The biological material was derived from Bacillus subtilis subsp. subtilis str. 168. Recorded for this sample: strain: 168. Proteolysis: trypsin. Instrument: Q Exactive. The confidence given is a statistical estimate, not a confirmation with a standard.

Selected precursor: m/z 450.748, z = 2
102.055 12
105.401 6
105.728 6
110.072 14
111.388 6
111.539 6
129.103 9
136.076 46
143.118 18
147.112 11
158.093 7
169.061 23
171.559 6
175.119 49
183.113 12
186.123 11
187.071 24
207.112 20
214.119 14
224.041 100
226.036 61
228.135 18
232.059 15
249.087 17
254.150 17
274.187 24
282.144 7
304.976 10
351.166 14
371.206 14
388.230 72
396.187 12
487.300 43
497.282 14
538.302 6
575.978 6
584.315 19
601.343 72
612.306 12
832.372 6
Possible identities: {"EGLNVNVR": "99%"}
Mods: none | Elemental formula: C37H65N13O13 | Matched intensity: 49% | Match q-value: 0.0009 | Protein: Protein-arginine-phosphatase (ywlE, P39155) | Protein positions: 28-35 | Organism: Bacillus subtilis | Observed mass: 899.481 Da
Labelled peaks:
y1 +R: 175.119
y2 +V: 274.187
y3 +N: 388.230
y4 +V: 487.300
y5 +N: 601.343
b2 +EG: 187.071
y1-NH3: 158.093
y3-NH3: 371.206
y5-NH3: 584.315
b2-H2O: 169.061
b3-H2O: 282.144
b4-H2O: 396.187
a1: 102.055
int NV-CO: 186.123
int NV: 214.119
int LN: 228.135